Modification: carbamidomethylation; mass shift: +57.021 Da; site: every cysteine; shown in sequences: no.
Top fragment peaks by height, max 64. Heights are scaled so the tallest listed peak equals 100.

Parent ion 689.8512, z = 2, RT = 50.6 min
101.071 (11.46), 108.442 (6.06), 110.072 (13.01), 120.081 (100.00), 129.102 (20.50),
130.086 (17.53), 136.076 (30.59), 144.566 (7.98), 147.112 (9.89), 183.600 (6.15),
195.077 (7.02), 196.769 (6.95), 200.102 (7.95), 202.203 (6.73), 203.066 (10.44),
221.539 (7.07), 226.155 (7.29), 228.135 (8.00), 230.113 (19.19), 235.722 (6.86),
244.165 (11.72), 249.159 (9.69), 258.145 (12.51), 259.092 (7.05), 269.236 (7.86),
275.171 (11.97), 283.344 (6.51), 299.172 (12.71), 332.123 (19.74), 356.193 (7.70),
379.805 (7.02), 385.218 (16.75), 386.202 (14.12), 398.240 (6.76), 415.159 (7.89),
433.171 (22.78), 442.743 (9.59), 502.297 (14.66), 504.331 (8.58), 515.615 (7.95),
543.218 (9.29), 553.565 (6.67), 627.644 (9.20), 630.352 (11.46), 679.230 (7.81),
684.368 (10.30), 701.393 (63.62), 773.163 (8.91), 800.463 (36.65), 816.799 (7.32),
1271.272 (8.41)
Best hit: DSFTQVAQVQQK
Conf.: confident
PTMs: none
Molecular formula: C59H95N17O21
Theoretical neutral mass: 1377.6888 Da
Error: -0.7 ppm
Bonds covered: 7 of 11
Source protein: Epidermal growth factor receptor pathway substrate 15 (A0A8C4IVS3)
Residues: 517-528
Order not fixed by the main ion series: D1-S2, F3-Q5, V9-Q10
Fragment ions:
ion	m/z
y1	147.112
y2	275.171
y4	502.297
y5	630.352
y6	701.393
y7	800.463
b2	203.066
y1-H2O	129.102
y1-NH3	130.086
y2-NH3	258.145
y3-H2O	385.218
y3-NH3	386.202
y6-NH3	684.368
b3-H2O	332.123
b4-H2O	433.171
AQ internal	200.102
QV internal	228.135
TQ internal	230.113
QVA internal	299.172
QVQ internal	356.193
VAQV internal	398.240
imm. Q	101.071
imm. F	120.081

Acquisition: The sample was sourced from Dicentrarchus labrax. Digestion: trypsin. Instrument used: Q Exactive.